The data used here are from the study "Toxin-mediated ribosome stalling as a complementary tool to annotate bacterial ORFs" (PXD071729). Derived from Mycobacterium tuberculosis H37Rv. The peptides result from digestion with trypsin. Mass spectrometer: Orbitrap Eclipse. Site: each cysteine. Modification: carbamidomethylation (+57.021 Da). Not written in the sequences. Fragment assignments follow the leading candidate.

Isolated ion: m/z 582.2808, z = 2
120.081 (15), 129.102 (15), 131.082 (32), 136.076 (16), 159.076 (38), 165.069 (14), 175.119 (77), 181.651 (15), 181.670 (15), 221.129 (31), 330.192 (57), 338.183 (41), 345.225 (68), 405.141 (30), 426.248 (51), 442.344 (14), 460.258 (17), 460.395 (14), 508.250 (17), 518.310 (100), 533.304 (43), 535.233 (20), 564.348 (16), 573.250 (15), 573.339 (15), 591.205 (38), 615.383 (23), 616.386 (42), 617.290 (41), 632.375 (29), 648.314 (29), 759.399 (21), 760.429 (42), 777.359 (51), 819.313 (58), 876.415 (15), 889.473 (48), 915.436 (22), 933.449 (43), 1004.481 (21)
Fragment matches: 131.08 a2, 159.08 b2, 175.12 y1, 535.23 y4, 648.31 y5, 777.36 y6, 876.42 y7, 915.44 y8-H2O, 933.45 y8, 1004.48 y9
Call: SAAGVELCAER as its M+1 isotope [good, 90%]
Molecular formula: C46H79N15O18S
Bond coverage: 7 of 10
Precursor neutral mass: 1162.547 Da (M+1 peak)